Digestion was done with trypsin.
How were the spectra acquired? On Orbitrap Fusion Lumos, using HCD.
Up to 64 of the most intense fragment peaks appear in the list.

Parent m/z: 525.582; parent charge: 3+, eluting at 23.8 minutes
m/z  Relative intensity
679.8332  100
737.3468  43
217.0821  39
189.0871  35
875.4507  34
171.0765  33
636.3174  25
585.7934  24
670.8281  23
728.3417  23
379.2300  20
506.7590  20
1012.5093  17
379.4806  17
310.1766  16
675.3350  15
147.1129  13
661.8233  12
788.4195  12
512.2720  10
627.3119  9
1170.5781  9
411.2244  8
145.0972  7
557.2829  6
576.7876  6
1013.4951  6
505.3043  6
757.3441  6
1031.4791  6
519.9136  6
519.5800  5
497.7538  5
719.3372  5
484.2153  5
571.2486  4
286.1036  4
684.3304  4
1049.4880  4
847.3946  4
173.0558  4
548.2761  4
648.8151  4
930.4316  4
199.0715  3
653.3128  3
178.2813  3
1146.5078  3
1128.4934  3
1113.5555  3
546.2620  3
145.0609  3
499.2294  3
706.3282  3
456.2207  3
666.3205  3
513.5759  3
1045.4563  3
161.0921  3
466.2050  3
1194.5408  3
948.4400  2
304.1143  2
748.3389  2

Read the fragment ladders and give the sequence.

Precursor (3+) at m/z 525.582: neutral mass 1573.724 Da.

y series read C-terminus first; origin at water plus a proton (19.018):
y1 147.1129: +128.0951 = K
y2 310.1766: +163.0637 = Y
y3 411.2244: +101.0478 = T
y4 512.2720: +101.0476 = T
y5 675.3350: +163.0630 = Y
y6 788.4195: +113.0845 = L/I
y7 875.4507: +87.0312 = S
y8 1012.5093: +137.0586 = H
y9 1113.5555: +101.0462 = T
y10 1170.5781: +57.0226 = G
Final y -> MH+: 404.15 = a gap of unknown composition

Series: b; read from: N-terminus; start: a proton (1.007):
b2 217.0821: +216.0748 = possibly D + T, or E + S (order not shown)
b3 304.1143: +87.0322 = S

Given the precursor mass, the b ion at 304.1143 and the y ion at 1170.5781 break bonds that are 101.05 apart: T

Together the steps give [216.0748]STGTHSLYTTYK, with each open stretch written as its mass. L = Leu or Ile.

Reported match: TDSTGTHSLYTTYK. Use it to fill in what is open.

216.0748: TD, 216.075 by calculation
The peptide's calculated mass is 1573.726 Da.

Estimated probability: 99%
Fragment ions: 679.8332 = y12++, 737.3468 = y13++, 217.0821 = b2, 189.0871 = a2, 875.4507 = y7, 636.3174 = y11++, 585.7934 = y10++, 670.8281 = y12-H2O++, 728.3417 = y13-H2O++, 506.7590 = y8++, 1012.5093 = y8, 310.1766 = y2, 675.3350 = y5, 147.1129 = y1, 788.4195 = y6, 512.2720 = y4, 627.3119 = y11-H2O++, 1170.5781 = y10, 411.2244 = y3, 557.2829 = y9++, 576.7876 = y10-H2O++, 519.9136 = precursor-H2O+++ isotope, 519.5800 = precursor-H2O+++, 497.7538 = y8-H2O++, 286.1036 = b3-H2O, 548.2761 = y9-H2O++, 199.0715 = b2-H2O, 1146.5078 = b11-H2O, 1113.5555 = y9, 1045.4563 = b10-H2O, 304.1143 = b3